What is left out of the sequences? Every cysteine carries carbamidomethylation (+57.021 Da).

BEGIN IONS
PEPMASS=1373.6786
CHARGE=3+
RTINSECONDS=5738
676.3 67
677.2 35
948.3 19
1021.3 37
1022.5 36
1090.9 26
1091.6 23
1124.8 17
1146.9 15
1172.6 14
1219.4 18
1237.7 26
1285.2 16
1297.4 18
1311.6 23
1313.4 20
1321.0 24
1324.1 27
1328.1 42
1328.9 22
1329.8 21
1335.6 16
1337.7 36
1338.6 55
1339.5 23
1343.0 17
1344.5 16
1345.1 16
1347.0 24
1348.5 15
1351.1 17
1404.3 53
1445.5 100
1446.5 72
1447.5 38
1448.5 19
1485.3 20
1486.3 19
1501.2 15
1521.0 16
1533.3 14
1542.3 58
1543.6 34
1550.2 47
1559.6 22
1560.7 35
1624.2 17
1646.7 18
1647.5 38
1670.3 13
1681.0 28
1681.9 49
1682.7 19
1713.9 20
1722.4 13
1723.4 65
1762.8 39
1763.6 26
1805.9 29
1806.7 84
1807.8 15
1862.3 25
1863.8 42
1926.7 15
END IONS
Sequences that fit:
1. GPIQLSYNYNYGQAGEALGLDLLSNPDLVETDPVVSFK + a sodium ion in place of a proton (+21.982 Da) (site open) (40%)
Peak labels:
ion	m/z
y6	676.3
y9	1021.3
y12	1348.5
y13	1445.5
y14	1559.6
y15	1646.7
y20++	1090.9
y21++	1146.9
y25++	1311.6
y28++	1485.3
y29++	1542.3
y30++	1624.2
y31++	1681.0
y32++	1762.8
y33++	1805.9
y34++	1862.3
y35++	1926.7
b11	1313.4
b25++	1337.7
b29++	1550.2
b32++	1722.4
y29-H2O++	1533.3
y6 iso1	677.2
y13 iso1	1446.5

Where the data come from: Protease used: trypsin. Fragmentation | CID. The fragment scans are low resolution (about ±0.5 m/z).